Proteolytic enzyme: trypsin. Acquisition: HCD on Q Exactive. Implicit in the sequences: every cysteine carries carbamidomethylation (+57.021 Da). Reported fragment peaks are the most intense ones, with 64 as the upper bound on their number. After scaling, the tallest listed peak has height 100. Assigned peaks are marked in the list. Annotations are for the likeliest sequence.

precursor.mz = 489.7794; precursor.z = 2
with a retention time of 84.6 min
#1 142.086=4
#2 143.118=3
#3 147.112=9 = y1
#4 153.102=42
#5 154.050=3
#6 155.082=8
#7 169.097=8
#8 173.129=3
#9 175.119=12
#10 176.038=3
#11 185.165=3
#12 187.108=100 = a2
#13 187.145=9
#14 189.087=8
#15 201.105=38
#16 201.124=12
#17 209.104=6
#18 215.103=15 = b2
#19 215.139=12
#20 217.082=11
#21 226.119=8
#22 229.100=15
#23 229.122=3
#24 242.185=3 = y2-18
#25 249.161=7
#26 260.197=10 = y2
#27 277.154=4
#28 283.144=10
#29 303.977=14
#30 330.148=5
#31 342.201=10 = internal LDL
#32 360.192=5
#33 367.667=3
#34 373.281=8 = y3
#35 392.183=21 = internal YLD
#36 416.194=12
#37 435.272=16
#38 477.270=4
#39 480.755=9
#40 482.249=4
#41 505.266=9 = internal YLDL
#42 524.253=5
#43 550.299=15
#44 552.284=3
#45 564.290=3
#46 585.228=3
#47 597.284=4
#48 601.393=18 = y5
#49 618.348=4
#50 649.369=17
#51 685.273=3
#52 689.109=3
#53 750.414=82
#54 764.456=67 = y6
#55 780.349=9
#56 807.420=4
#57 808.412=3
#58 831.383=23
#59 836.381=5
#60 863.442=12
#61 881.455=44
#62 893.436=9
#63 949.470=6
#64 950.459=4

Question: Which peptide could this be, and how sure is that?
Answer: DVYLDLLK, 0.95

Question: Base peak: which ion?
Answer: The peak at m/z 187.108 is a2: the first 2 residues (DV), charge 1+, minus CO.

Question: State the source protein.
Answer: Target of myb1 like 1 membrane trafficking protein (TOM1L1, F1MY58), residues 281 to 288.